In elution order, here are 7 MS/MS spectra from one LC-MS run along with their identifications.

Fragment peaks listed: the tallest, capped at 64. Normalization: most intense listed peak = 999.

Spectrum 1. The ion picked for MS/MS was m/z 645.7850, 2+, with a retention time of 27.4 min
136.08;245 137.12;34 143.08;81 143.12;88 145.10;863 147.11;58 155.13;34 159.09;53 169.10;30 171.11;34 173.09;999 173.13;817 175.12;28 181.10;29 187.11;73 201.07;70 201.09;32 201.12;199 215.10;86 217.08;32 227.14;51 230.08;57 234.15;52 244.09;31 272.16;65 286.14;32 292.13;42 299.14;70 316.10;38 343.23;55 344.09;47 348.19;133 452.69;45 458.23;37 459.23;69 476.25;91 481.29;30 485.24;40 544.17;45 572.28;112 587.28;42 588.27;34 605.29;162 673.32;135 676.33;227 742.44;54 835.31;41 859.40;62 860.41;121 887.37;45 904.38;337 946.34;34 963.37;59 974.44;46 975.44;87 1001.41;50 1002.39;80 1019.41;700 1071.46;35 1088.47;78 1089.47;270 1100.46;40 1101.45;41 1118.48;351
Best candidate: TAVDC[+125.0477]AEQNSK (90%)
Fragment assignments: b2 = 173.09; a2 = 145.10; y8 = 1019.41; y9 = 1118.48; y7 = 904.38; y6 = 676.33; y5 = 605.29; y3 = 348.19; y4 = 476.25; int. AV-CO = 143.12; int. VD = 215.10; y8-NH3 = 1002.39; int. VD-CO = 187.11; y1 = 147.11; y2 = 234.15; int. DC[+125.0477] = 344.09; y7++ = 452.69; int. DC[+125.0477]AE = 544.17; y5-H2O = 587.28; y9-NH3 = 1101.45; y9-H2O = 1100.46; int. DC[+125.0477]-CO = 316.10; y4-H2O = 458.23; int. AV = 171.11; int. AE = 201.09; int. AVD = 286.14

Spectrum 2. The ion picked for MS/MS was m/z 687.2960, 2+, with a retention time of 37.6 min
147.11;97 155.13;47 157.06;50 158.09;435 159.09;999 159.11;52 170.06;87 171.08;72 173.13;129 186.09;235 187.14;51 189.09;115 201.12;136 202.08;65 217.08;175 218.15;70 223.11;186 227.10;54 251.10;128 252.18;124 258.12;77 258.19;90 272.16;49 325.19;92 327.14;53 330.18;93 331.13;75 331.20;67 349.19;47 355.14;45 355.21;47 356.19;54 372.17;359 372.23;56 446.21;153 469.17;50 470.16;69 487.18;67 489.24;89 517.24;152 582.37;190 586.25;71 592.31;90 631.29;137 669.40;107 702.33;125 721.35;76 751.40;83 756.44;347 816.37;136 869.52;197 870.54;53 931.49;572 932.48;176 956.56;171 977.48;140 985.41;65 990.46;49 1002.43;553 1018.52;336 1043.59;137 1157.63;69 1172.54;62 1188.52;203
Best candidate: NAWADNANAC[+125.0477]AK (90%)
Fragment assignments: imm W = 159.09; y9 = 1002.43; a2 = 158.09; b3 = 372.17; b2 = 186.09; y10 = 1188.52; y3 = 446.21; y4 = 517.24; y5 = 631.29; y2-NH3 = 201.12; y7 = 816.37; y6 = 702.33; y1 = 147.11; int. AW = 258.12; y10-NH3++ = 586.25; y2 = 218.15; y9-NH3 = 985.41; b3-NH3 = 355.14

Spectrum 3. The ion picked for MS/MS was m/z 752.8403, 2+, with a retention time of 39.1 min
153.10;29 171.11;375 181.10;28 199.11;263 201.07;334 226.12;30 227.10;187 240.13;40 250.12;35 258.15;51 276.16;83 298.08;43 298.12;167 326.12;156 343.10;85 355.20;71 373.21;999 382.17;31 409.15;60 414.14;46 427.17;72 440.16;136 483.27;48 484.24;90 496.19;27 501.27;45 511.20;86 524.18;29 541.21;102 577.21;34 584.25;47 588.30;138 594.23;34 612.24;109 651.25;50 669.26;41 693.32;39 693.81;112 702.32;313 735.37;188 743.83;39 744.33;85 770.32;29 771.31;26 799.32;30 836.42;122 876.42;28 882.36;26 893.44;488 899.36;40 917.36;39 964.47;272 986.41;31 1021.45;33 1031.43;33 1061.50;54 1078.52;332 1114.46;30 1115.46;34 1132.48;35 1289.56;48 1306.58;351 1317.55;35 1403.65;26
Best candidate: TPC[+125.0477]NAGTFSQPEK (90%)
Fragment assignments: y3 = 373.21; y8 = 893.44; a2 = 171.11; y11 = 1306.58; y10 = 1078.52; y12++ = 702.32; y9 = 964.47; b2 = 199.11; y6 = 735.37; int. PE = 227.10; int. PC[+125.0477]-CO = 298.12; int. PC[+125.0477] = 326.12; y5 = 588.30; int. PC[+125.0477]N = 440.16; y7 = 836.42; y12-NH3++ = 693.81; b5 = 612.24; b4 = 541.21; y4-NH3 = 484.24; int. PC[+125.0477]NA = 511.20; precursor-NH3++ = 744.33; y2 = 276.16; b3 = 427.17; y3-H2O = 355.20; b3-H2O = 409.15; y10-NH3 = 1061.50; y2-H2O = 258.15; b6-H2O = 651.25; a5 = 584.25; int. C[+125.0477]NA = 414.14; y4 = 501.27; precursor-H2O++ = 743.83; y12-H2O++ = 693.32; b10 = 1132.48; b5-H2O = 594.23; b10-H2O 13C = 1115.46; b9-H2O = 986.41; b10-H2O = 1114.46; int. QP = 226.12; b7 = 770.32; b4-NH3 = 524.18; b2-H2O = 181.10

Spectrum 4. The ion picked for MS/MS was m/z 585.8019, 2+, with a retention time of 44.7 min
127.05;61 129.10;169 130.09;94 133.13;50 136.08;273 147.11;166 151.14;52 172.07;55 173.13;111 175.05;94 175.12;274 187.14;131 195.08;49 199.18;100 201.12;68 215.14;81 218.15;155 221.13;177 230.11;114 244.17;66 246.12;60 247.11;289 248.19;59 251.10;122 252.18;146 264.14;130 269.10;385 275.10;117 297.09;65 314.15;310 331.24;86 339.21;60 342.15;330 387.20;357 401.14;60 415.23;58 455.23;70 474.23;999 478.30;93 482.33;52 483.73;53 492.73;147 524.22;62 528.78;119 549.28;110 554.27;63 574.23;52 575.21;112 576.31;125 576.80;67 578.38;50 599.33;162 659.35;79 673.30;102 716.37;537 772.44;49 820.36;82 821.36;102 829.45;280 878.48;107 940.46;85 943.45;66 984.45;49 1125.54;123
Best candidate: C[+125.0477]LIK[+114.0429]SPDR (90%)
Fragment assignments: y4 = 474.23; y5 = 716.37; y3 = 387.20; b2 = 342.15; a2 = 314.15; y6 = 829.45; y1 = 175.12; b3 = 455.23; precursor-H2O++ = 576.80; y6++ = 415.23

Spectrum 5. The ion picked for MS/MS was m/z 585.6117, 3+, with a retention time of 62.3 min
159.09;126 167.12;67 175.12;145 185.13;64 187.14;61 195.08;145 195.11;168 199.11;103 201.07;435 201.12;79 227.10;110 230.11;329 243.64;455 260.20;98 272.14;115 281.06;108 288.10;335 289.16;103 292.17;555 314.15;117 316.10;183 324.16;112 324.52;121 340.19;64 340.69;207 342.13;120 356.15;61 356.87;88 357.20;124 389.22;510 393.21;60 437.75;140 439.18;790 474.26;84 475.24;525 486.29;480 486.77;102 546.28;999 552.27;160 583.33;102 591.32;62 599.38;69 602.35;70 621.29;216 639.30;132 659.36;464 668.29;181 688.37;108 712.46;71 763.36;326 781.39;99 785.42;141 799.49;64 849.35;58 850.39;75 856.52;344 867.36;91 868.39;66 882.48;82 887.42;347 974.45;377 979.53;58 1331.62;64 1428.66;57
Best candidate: TQPPEDISC[+125.0477]IAWNR (90%)
Fragment assignments: y4 = 546.28; int. PPED = 439.18; y3 = 475.24; y5 = 659.36; y7 = 974.45; y6 = 887.42; b2 = 230.11; y12++ = 763.36; b6 = 668.29; int. PPEDI = 552.27; y1 = 175.12; int. PPEDIS = 639.30; imm W = 159.09; int. PED = 342.13; y2-NH3 = 272.14; int. PPE = 324.16; y2 = 289.16; b8-H2O = 850.39; y10 = 1331.62; y11 = 1428.66

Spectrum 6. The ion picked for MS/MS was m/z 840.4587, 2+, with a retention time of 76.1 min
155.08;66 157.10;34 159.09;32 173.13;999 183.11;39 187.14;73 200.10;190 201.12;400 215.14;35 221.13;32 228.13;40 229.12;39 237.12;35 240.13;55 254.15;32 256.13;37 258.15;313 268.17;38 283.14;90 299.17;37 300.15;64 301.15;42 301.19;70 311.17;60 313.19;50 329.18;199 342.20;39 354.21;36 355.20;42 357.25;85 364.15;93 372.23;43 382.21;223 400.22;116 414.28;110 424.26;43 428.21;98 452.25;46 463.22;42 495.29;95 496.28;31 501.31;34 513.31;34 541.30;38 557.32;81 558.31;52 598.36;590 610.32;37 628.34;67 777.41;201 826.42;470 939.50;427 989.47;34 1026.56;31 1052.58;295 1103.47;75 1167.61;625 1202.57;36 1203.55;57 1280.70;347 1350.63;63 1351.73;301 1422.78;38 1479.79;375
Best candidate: TVGAALDILC[+125.0477]PSGPIK (90%)
Fragment assignments: a2 = 173.13; y10 = 1167.61; y6 = 598.36; y7 = 826.42; y8 = 939.50; b2 = 201.12; y14 = 1479.79; y11 = 1280.70; b3 = 258.15; y12 = 1351.73; y9 = 1052.58; b5-H2O = 382.21; b4 = 329.18; int. GAA = 200.10; b5 = 400.22; y4 = 414.28; b6-H2O = 495.29; y3 = 357.25; a4 = 301.19; b7 = 628.34; int. GP = 155.08; int. ALD = 300.15; b4-H2O = 311.17; b3-H2O = 240.13; int. GAAL = 313.19; int. PSGPI = 452.25; a5 = 372.23; int. SGPI = 355.20; int. VGA = 228.13; b2-H2O = 183.11; int. LDI = 342.20; int. LD = 229.12; int. GPI = 268.17; y13 = 1422.78; int. VGAA = 299.17; b7-H2O = 610.32; b6 = 513.31; y5 = 501.31; int. VG = 157.10

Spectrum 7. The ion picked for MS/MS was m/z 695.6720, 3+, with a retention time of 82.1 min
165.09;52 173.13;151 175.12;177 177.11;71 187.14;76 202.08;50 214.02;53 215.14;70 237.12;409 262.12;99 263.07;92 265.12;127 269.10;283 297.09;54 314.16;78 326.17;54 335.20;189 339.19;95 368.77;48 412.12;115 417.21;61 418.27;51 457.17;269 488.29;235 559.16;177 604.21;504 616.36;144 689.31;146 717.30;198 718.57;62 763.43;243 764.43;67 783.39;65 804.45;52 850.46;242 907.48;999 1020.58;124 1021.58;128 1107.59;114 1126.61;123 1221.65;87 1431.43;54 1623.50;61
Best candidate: C[+125.0477]LDM[+15.9949]IFNSIGSFQAK[+114.0429]R (90%)
Fragment assignments: y7 = 907.48; b4 = 604.21; b3 = 457.17; y5 = 763.43; y6 = 850.46; y3 = 488.29; b5 = 717.30; y1 = 175.12; a5 = 689.31; y4 = 616.36; y9 = 1107.59; int. FN = 262.12; int. DM[+15.9949] = 263.07; y10 = 1221.65; a2 = 314.16; int. NS = 202.08

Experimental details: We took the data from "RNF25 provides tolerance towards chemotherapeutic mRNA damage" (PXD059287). Source organism: Homo sapiens. Recorded for this sample: strain: HAP1; material: cells; dose: 5 µM; time: 4 hours; extract: diGly (ubiquitin remnant) peptide enrichment. Proteins were subjected to digestion with trypsin. Spectra were acquired by HCD fragmentation; the instrument was Q Exactive Plus.